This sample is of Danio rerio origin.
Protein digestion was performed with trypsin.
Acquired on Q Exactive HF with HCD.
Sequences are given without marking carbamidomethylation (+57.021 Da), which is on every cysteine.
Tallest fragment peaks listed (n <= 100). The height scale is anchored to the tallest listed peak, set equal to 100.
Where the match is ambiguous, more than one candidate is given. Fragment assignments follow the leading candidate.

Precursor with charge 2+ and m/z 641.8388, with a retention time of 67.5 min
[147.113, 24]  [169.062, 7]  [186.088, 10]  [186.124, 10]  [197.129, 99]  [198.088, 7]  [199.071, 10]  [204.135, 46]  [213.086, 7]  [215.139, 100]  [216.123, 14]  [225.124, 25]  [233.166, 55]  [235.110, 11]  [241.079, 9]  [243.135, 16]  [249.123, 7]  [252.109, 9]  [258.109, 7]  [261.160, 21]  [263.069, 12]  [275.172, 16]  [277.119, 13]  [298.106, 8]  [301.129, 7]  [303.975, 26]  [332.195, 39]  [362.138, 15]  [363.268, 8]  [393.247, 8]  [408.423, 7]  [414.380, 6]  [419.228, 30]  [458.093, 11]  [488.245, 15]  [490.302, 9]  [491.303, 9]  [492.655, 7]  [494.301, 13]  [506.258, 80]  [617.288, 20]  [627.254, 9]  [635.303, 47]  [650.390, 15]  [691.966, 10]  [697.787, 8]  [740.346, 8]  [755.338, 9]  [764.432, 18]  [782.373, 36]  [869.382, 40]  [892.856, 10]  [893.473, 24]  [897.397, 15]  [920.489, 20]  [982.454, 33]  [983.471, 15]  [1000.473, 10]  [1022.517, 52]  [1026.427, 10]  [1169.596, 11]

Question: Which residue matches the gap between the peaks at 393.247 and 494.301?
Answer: The spacing of 101.054 matches threonine (T), whose residue mass is 101.048.

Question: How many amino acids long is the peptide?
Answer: Peptide length = 11 residues.

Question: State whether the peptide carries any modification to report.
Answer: No, none to report.

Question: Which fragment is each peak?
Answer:
147.113: y1
233.166: a2
261.160: b2
393.247: y3
494.301: y4
650.390: y6
764.432: y7
893.473: y8
1022.517: y9
1169.596: y10

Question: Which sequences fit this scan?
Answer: LFEENGVTFVK
ID confidence: 0.99
Lower-ranked matches: none

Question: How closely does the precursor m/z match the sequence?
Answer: The calculated m/z comes out at 641.8375, for an error of +2.0 ppm.